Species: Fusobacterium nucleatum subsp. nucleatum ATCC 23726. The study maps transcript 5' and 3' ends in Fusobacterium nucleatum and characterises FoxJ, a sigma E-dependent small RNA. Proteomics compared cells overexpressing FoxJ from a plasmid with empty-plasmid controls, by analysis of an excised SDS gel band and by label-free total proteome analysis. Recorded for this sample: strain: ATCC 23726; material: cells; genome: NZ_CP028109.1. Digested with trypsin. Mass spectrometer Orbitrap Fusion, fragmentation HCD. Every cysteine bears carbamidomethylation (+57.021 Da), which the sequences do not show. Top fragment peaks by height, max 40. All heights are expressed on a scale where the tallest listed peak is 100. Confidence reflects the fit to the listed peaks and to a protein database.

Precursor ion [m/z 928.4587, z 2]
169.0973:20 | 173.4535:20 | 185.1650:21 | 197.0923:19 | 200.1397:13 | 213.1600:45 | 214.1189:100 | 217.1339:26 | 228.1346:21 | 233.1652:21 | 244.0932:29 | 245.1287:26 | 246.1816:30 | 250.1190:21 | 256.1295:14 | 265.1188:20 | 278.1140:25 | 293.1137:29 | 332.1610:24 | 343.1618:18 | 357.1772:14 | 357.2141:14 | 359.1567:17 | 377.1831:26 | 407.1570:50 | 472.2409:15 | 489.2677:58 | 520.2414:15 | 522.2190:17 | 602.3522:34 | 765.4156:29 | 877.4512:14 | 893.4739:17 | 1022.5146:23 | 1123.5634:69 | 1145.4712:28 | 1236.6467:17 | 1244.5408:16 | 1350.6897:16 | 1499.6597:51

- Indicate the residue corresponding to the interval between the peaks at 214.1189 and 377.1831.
  They sit 163.0642 apart, and that matches tyrosine (Y) (residue mass 163.0633).

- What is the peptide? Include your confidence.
  * VNYENITEQYINEVK - secure, 99%

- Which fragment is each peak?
  197.0923 -> b2-17, 200.1397 -> int(NI-28), 214.1189 -> b2, 228.1346 -> int(NI), 244.0932 -> int(EN), 246.1816 -> y2, 250.1190 -> int(NY-28), 265.1188 -> int(YE-28), 278.1140 -> int(NY), 293.1137 -> int(YE), 343.1618 -> int(NEV), 357.1772 -> int(ENI), 357.2141 -> y3-18, 359.1567 -> int(TEQ), 377.1831 -> b3, 407.1570 -> int(NYE), 472.2409 -> y4-17, 489.2677 -> y4, 520.2414 -> int(YENI), 522.2190 -> int(TEQY), 602.3522 -> y5, 765.4156 -> y6, 893.4739 -> y7, 1022.5146 -> y8, 1123.5634 -> y9, 1236.6467 -> y10, 1350.6897 -> y11

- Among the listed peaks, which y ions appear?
  y2, y4, y5, y6, y7, y8, y9, y10 and y11.